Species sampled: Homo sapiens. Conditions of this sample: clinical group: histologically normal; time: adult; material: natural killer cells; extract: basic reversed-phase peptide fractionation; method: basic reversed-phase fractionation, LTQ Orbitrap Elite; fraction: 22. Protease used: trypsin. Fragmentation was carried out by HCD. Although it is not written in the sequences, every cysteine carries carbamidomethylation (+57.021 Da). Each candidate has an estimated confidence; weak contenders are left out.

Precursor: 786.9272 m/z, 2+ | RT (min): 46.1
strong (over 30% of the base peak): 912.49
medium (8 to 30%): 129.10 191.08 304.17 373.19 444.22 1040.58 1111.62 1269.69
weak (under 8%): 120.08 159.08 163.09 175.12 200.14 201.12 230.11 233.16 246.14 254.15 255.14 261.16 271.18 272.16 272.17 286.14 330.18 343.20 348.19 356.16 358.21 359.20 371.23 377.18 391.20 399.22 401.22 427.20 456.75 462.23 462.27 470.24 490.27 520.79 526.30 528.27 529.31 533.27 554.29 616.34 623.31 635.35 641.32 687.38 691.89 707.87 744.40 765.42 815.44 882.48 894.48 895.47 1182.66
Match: [Carbamyl]-FLSAAKPAGASGLSPR
Conf.: confident
Competing matches: nothing close
Molecular formula: C69H113N21O21
Precursor mass error: -1.4 ppm
From protein: Nuclear factor of activated T-cells, cytoplasmic 2 (NFATC2, Q13469)
Position in protein: 97-112
Taxon: Homo sapiens
Neutral mass: 1571.840 Da
Order taken from the database: G12-L13
Ion assignments: 120.08 imm. F, 159.08 SA internal, 163.09 a1, 175.12 y1, 191.08 b1, 200.14 AK internal, 201.12 LS internal, 230.11 SAA internal, 254.15 LSA-18 internal, 255.14 y2-17, 271.18 AAK internal, 272.16 LSA internal, 272.17 y2, 304.17 b2, 343.20 LSAA internal, 358.21 SAAK internal, 359.20 y3, 373.19 b3-18, 391.20 b3, 444.22 b4-18, 456.75 y10^2, 462.23 b4, 520.79 y11^2, 529.31 y5, 533.27 b5, 616.34 y6, 635.35 y14^2, 687.38 y7, 691.89 y15^2, 744.40 y8, 815.44 y9, 894.48 y10-18, 895.47 y10-17, 912.49 y10, 1040.58 y11, 1111.62 y12, 1182.66 y13, 1269.69 y14